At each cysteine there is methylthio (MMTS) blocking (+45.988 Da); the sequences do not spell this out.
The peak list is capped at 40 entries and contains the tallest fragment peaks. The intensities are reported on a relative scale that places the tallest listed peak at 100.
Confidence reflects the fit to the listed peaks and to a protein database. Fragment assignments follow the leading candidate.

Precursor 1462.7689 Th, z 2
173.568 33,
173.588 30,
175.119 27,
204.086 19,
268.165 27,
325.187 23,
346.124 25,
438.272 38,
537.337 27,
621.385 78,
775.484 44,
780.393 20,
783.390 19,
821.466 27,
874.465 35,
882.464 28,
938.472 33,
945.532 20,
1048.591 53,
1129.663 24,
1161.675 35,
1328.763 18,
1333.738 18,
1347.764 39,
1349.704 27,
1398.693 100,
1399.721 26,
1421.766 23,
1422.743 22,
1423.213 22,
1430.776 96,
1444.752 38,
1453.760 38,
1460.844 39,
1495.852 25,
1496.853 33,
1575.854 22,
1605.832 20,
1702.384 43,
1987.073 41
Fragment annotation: 175.119 y1; 621.385 y5; 780.393 b6; 821.466 y7; 874.465 b8-CH4SO; 938.472 b8; 945.532 y17++; 1048.591 y10; 1161.675 y11; 1347.764 y12; 1430.776 parent-CH4SO++; 1453.760 parent-H2O++; 1460.844 y13; 1575.854 y14; 1987.073 y18
Candidates:
- KLM(+15.99)DLYGTPSNIDIWLGAVAEPLVHR, fairly high
Molecular formula: C133H210N34O38S
Precursor error: -1.1 ppm
Explained intensity: 45%
Backbone bonds with an ion: 11 of 25
From protein: Lactoperoxidase (Lpo, Q5SW46)
Location: 594-619
Observed mass: 2923.523 Da
Order not shown by the fragments: K1-Y6, G7-T8, S10-I12, G17-V19, A20-E21, P22-H25

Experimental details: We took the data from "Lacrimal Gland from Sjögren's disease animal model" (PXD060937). Sampled organism(s): Mus musculus. The peptides come from proteins digested with trypsin. Instrument: Orbitrap Fusion ETD (fragmentation by HCD).